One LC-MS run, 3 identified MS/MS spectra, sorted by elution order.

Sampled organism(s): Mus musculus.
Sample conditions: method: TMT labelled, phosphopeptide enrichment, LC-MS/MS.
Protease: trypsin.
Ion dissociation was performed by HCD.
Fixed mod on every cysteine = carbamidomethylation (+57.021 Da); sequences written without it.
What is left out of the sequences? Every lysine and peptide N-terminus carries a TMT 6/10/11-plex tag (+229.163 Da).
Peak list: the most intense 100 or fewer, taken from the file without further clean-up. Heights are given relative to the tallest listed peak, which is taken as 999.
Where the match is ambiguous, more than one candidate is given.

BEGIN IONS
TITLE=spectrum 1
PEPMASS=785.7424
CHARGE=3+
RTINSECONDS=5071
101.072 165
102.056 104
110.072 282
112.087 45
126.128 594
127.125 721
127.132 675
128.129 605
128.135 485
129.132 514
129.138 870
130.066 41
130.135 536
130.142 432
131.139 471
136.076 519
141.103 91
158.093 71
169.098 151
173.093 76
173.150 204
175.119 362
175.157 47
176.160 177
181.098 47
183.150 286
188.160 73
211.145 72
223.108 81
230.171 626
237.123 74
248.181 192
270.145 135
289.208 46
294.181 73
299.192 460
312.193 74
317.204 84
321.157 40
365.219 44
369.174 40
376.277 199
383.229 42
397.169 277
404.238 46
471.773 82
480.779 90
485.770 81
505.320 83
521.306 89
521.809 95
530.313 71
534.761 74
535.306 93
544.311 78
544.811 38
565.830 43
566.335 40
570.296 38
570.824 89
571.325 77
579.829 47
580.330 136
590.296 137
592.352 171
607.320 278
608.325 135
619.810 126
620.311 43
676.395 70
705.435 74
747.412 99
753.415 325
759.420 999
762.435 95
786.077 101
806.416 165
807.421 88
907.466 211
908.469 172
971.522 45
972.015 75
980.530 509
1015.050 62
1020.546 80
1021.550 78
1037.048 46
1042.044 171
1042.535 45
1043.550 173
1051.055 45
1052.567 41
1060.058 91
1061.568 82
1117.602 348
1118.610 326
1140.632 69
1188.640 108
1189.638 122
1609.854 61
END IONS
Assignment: S[+79.9663]PPRASYVAPLTAQPATYR (90%); SPPRAS[+79.9663]YVAPLTAQPATYR (5%)
The site of the modification is ambiguous.
Peak annotations (first sequence): {"129.138": "reporter ion", "127.125": "reporter ion", "127.132": "reporter ion", "230.171": "intact tag", "128.129": "reporter ion", "126.128": "reporter ion", "130.135": "reporter ion", "136.076": "Imm-Y", "129.132": "reporter ion", "128.135": "reporter ion", "131.139": "reporter ion", "130.142": "reporter ion", "175.119": "y1", "1117.602": "y10", "1118.610": "y10 M+1", "607.320": "y5", "397.169": "b1", "907.466": "y8", "908.469": "y8 M+1", "806.416": "y7", "101.072": "Imm-Q", "590.296": "y5-NH3", "608.325": "y5 M+1", "270.145": "PAT internal", "619.810": "b9^2", "1189.638": "y11 M+1", "1188.640": "y11", "535.306": "b8-H3PO4^2", "570.824": "b9-H3PO4^2", "807.421": "y7 M+1", "485.770": "b7-H3PO4^2", "1020.546": "y9", "1021.550": "y9 M+1", "571.325": "b9-H3PO4^2 M+1", "972.015": "y18-NH3^2 M+1", "534.761": "b7^2", "312.193": "PLT internal", "294.181": "PLT-H2O internal", "158.093": "y1-NH3", "1140.632": "b9-H3PO4", "404.238": "b6-H3PO4^2", "112.087": "Imm-R-NH3", "971.522": "y18-NH3^2", "620.311": "b9^2 M+1", "383.229": "APLT internal", "321.157": "y2-NH3", "369.174": "a1"}

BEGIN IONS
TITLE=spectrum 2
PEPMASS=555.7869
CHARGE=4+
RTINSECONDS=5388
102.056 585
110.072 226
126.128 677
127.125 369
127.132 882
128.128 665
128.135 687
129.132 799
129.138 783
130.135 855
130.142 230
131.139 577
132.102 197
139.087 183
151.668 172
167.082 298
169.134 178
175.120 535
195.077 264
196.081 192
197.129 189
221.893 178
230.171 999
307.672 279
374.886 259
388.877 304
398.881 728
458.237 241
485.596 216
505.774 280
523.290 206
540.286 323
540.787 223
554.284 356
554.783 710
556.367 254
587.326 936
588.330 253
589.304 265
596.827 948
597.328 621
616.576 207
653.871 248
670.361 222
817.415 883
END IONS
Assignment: IEDTEIIS[+79.9663]PVAERPGER (99%)
Peak annotations: {"230.171": "intact tag", "596.827": "y11-H3PO4^2", "587.326": "b3", "817.415": "b5", "127.132": "reporter ion", "130.135": "reporter ion", "129.132": "reporter ion", "129.138": "reporter ion", "128.135": "reporter ion", "126.128": "reporter ion", "128.128": "reporter ion", "597.328": "y11-H3PO4^2 M+1", "102.056": "Imm-E", "131.139": "reporter ion", "175.120": "y1", "127.125": "reporter ion", "540.286": "y10-H3PO4^2", "505.774": "y9^2", "307.672": "y5^2", "588.330": "b3 M+1", "458.237": "y4", "130.142": "reporter ion", "540.787": "y10-H3PO4^2 M+1", "670.361": "b4-H2O", "197.129": "PV internal", "169.134": "PV-CO internal"}

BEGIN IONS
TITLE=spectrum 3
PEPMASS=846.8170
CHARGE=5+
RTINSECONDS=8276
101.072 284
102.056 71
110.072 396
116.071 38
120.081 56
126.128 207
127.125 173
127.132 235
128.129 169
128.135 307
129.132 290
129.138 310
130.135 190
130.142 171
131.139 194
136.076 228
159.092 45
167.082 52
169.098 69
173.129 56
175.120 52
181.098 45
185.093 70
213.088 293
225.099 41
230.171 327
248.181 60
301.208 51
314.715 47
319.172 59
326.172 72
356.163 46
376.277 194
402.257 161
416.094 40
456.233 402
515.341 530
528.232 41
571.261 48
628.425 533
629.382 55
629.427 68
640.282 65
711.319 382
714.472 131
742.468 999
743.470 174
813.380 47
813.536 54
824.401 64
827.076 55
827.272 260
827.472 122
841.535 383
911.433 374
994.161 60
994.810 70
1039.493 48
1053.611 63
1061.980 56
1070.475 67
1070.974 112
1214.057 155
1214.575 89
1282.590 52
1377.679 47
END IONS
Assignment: ATLLNVPDLSDSIHSANASERDDISEIQSLAS[+79.9663]DHSGR (99%)
Peak annotations: {"742.468": "b5", "628.425": "b4", "515.341": "b3", "456.233": "y4", "110.072": "Imm-H", "841.535": "b6", "711.319": "y7-H3PO4", "911.433": "y9-H3PO4", "230.171": "intact tag", "129.138": "reporter ion", "128.135": "reporter ion", "213.088": "PD internal", "129.132": "reporter ion", "101.072": "Imm-Q", "127.132": "reporter ion", "126.128": "reporter ion", "131.139": "reporter ion", "130.135": "reporter ion", "743.470": "b5 M+1", "127.125": "reporter ion", "130.142": "reporter ion", "128.129": "reporter ion", "402.257": "b2", "1214.057": "y23-H3PO4^2", "714.472": "a5", "326.172": "PDL internal", "102.056": "Imm-E", "185.093": "PD-CO internal", "629.427": "b4 M+1", "640.282": "y6-H3PO4", "824.401": "y8-H3PO4", "1053.611": "b8", "994.161": "b26^3", "319.172": "y3", "813.536": "a6", "175.120": "y1", "1282.590": "y24-H3PO4^2", "301.208": "b1", "1039.493": "y10-H3PO4", "571.261": "y5", "356.163": "y7-H3PO4^2", "225.099": "HS internal", "528.232": "PDLSD internal"}